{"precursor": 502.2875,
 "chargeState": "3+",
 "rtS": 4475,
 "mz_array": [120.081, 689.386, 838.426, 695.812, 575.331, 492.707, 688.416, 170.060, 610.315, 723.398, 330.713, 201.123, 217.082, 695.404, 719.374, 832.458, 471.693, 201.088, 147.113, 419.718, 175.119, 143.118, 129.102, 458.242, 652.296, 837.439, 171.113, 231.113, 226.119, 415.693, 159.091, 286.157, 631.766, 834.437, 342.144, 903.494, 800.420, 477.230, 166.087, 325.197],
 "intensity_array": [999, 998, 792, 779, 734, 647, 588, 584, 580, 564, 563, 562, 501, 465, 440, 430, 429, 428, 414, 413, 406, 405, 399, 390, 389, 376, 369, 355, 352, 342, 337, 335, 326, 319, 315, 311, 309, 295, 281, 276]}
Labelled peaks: y1 = 147.113 | y7 = 689.386 | b2 = 171.113 | b6 = 575.331 | b7 = 688.416 | y1-H2O = 129.102 | y8-NH3 = 800.420 | a2 = 143.118
Proposed peptides:
* LGPHGLLQSVADAVK: 90%
Modified residues: none | Explained intensity: 22% | Bond coverage: 5 of 14 | Observed mass: 1503.841 Da

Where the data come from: The material is from Moorella thermoacetica ATCC 39073. The sample: strain: ATCC 39073. Digestion of the proteins employed trypsin. These are HCD spectra acquired on Orbitrap Fusion Lumos.